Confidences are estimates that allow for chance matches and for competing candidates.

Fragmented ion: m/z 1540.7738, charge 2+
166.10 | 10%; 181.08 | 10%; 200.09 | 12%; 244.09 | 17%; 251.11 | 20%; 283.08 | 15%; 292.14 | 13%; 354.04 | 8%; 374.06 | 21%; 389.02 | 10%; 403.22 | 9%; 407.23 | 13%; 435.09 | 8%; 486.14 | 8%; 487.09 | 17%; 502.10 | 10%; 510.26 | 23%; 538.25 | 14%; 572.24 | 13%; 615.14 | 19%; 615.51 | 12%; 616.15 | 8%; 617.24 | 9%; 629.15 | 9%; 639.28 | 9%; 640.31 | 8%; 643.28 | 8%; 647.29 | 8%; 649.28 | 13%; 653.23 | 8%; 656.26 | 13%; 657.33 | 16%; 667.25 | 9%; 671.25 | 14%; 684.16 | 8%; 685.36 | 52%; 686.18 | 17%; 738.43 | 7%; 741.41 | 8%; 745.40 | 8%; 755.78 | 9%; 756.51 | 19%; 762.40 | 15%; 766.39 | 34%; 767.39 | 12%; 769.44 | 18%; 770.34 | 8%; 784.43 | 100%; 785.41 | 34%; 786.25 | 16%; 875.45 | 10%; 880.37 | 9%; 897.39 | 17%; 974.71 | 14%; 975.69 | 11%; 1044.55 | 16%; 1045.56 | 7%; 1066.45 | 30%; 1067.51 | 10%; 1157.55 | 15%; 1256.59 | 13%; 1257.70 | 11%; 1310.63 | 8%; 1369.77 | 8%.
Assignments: 166.10 y1 +F | 251.11 b2 +LH | 538.25 b5 +TDA | 784.43 b7 +FV | 1066.45 b10 +PGQ | 1310.63 b12 +PF | 766.39 b7-H2O | 510.26 a5 | 657.33 a6 | 756.51 a7 | 667.25 b6-H2O or y5-H2O | 685.36 y5 or b6 | 767.39 b7-H2O+i | 785.41 b7+i | 1067.51 b10+i
Matches:
* LHTDAFVPGQPFELQFLVLENEYQVF [moderate, 75%]

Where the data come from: Peptides were produced with trypsin as the protease. Fragmentation: HCD. Fragment tolerance: 0.5 m/z.